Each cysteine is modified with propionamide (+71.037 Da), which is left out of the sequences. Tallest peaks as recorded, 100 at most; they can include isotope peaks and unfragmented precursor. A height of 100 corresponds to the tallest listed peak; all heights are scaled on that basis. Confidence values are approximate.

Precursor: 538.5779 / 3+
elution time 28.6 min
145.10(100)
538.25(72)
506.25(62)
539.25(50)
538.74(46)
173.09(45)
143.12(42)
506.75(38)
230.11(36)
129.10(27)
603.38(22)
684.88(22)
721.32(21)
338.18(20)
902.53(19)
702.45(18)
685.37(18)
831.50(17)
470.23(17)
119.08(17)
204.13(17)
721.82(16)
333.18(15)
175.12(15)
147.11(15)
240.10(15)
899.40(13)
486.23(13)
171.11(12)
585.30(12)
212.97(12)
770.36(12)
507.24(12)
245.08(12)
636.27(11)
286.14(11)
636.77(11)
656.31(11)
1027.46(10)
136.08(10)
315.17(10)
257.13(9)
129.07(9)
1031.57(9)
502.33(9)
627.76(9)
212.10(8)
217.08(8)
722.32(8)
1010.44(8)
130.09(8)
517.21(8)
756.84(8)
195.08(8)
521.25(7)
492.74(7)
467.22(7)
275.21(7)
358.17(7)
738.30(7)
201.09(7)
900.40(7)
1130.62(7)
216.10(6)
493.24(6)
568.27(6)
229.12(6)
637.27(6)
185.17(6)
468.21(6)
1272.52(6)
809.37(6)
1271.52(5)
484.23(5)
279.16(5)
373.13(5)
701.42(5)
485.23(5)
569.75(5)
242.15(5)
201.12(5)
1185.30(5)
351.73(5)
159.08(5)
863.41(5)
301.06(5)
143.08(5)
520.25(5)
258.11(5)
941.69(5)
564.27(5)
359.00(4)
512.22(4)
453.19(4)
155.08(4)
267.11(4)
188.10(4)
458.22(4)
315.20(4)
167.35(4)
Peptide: TAGIDEQENWHEGK
Confidence in the match: firm
Formula: C68H100N20O26
Calculated monoisotopic mass: 1612.7118 Da
Error: +0.1 ppm
Species: Bos taurus
What each peak is: a2 at 145.10; b2 at 173.09; b3 at 230.11; y1-18 at 129.10; y12(2+) at 721.32; y4 at 470.23; y2 at 204.13; y12(2+) iso1 at 721.82; y3 at 333.18; y1 at 147.11; y7 at 899.40; y6 at 770.36; y10(2+) at 636.27; internal GID at 286.14; y10(2+) iso1 at 636.77; y5 at 656.31; y8 at 1027.46; y3-18 at 315.17; y10-17(2+) at 627.76; b3-18 at 212.10; y12(2+) iso2 at 722.32; y8-17 at 1010.44; y1-17 at 130.09; y13(2+) at 756.84; y7 iso1 at 900.40; y10(2+) iso2 at 637.27; y10 iso1 at 1272.52; y10 at 1271.52; internal DEQ at 373.13; y9-18(2+) at 569.75; b2-18 at 155.08; b5 at 458.22
Apparently also in the isolation window: TQQQVEAEVTNIKK (3+), giving y2 at 275.21; b3 at 358.17; b4 at 486.23; y4 at 502.33; b5 at 585.30; y5 at 603.38; y6 at 702.45; y7 at 831.50; y8 at 902.53; y9 at 1031.57

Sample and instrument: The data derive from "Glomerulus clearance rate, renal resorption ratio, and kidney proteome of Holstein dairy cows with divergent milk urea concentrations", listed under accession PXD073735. Sample origin: Bos taurus. Experimental condition: strain: German Holstein; material: kidney cortex and medulla; medium: total mixed ration, 15% crude protein. Proteins were proteolysed with trypsin. Mass spectrometer used: Q Exactive HF.